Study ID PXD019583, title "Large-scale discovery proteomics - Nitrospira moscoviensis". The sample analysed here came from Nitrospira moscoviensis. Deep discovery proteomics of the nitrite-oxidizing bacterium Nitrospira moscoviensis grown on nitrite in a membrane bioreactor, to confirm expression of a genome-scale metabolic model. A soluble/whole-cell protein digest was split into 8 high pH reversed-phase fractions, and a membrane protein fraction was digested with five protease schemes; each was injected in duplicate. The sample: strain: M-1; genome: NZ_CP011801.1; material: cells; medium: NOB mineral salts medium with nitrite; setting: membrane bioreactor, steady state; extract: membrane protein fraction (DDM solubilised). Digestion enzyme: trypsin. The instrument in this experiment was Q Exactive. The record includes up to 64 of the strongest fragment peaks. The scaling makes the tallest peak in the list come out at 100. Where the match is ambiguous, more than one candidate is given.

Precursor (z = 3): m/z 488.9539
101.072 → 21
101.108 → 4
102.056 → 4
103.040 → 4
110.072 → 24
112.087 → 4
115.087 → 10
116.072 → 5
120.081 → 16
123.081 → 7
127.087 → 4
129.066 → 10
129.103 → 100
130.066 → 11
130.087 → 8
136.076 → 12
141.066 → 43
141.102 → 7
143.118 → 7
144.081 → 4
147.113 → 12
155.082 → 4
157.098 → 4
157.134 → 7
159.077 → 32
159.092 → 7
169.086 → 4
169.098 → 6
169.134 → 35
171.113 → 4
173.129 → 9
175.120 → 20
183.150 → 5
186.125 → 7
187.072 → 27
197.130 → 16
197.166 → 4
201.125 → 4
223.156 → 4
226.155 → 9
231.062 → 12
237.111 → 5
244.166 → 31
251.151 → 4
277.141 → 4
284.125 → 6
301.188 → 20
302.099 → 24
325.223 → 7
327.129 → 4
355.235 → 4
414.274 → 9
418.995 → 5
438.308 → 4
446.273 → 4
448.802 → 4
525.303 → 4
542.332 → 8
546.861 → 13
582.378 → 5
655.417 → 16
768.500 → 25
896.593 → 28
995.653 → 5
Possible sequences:
1. ADDAPVKLIQIGPK (99%)
Mods: none
Precursor mass error: +3.5 ppm
From protein: HEAT repeat domain-containing protein (NITMOv2_4495, A0A0K2GJ17)
Protein's organism: Nitrospira moscoviensis
Precursor neutral mass: 1463.840 Da
Matched peaks:
101.072,Q immonium
101.108,K immonium
129.103,y(1)-H2O
130.087,y(1)-NH3
147.113,y(1)
159.077,a(2)
187.072,b(2)
226.155,y(2)-H2O
244.166,y(2)
284.125,int(DAP)
301.188,y(3)
302.099,b(3)
325.223,int(PVK)
355.235,int(LIQ)
414.274,y(4)
438.308,int(PVKL)
448.802,y(8)++
525.303,y(5)-NH3
542.332,y(5)
546.861,y(10)++
582.378,y(11)++
655.417,y(6)
768.500,y(7)
896.593,y(8)
995.653,y(9)